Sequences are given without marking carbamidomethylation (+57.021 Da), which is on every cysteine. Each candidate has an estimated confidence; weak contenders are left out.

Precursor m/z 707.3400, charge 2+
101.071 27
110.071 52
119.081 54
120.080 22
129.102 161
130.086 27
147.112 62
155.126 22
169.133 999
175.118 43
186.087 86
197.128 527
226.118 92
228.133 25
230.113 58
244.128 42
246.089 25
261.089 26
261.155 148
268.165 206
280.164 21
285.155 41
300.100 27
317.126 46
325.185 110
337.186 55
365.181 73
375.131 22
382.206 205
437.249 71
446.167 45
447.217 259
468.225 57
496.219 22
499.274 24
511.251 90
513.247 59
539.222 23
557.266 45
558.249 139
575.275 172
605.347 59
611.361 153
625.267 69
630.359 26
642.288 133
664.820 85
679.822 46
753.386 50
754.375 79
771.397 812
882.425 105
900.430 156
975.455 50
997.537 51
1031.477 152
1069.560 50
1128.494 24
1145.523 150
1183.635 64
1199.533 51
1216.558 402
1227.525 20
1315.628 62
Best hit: PVANMEPVQGENK at M+1, probable
Bond coverage: 10 of 12; From protein: Dynein axonemal assembly factor 10 (DNAAF10, Q96MX6); Location: 152-164; Measured neutral mass: 1412.665 Da (M+1 peak); Residues whose order the peaks leave open: P7-V8, G10-E11
Peak assignments: 101.071: imm. Q; 129.102: y1-H2O; 130.086: y1-NH3; 147.112: y1; 169.133: a2; 186.087: internal-AN; 197.128: b2; 228.133: internal-VQ; 244.128: y2-NH3; 246.089: internal-NM; 261.089: internal-ME; 261.155: y2; 268.165: b3; 285.155: internal-VAN; 317.126: internal-ANM; 325.185: internal-PVQ; 365.181: b4-NH3; 375.131: internal-NME; 382.206: b4; 446.167: internal-ANME; 447.217: y4; 496.219: b5-NH3; 511.251: internal-PVQGE; 513.247: b5; 557.266: y5-H2O; 558.249: y5-NH3; 575.275: y5; 625.267: b6-NH3; 642.288: b6; 753.386: y7-H2O; 754.375: y7-NH3; 771.397: y7; 882.425: y8-H2O; 900.430: y8; 1031.477: y9; 1128.494: y10-NH3; 1145.523: y10; 1199.533: y11-NH3; 1216.558: y11; 1315.628: y12

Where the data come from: The sample under study is from Homo sapiens. Recorded for this sample: strain: HEK293; material: cells; extract: total proteome; method: SILAC labelling; fraction: 14. Fragmentation used: HCD.